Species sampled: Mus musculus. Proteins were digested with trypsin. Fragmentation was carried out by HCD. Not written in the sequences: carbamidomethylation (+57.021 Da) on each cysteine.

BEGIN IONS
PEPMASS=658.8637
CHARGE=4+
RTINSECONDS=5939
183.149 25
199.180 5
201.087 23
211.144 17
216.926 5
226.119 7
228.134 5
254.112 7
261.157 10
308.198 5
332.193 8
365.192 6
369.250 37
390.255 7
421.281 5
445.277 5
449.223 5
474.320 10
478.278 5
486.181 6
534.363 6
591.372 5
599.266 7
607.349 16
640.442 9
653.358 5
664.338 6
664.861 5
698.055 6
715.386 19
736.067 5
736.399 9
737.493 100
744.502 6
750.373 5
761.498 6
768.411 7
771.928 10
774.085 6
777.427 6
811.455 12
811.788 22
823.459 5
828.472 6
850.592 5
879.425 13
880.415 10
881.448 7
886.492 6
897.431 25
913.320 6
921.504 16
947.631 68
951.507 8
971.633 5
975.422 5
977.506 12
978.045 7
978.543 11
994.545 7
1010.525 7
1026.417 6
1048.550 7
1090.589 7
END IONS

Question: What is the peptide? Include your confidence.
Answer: AEIINHLADLLTDQREEILLANK [99%]

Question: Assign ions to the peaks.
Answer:
201.09,b2+
811.79,y21+++ isotope
715.39,y12++
607.35,y10++
921.50,y16++
811.46,y21+++
977.51,b9+
978.54,y17++ isotope
261.16,y2+
771.93,y13++
736.40,y19+++ isotope
332.19,y3+
978.05,y17++
1090.59,b10+
698.06,y18+++
828.47,y14++
365.19,internal INH
736.07,y19+++
664.86,y11++
478.28,internal IINH
445.28,y4+

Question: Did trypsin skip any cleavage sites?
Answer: Cleavage did not occur after R15; the total is 1.

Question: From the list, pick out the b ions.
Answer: b2, b9 and b10.

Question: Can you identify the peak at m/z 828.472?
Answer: Ion y14++ is the peak at m/z 828.472: the last 14 residues (LLTDQREEILLANK), charge 2+.

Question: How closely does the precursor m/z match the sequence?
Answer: Taking 658.8631 as the calculated m/z, the error equals +1.0 ppm.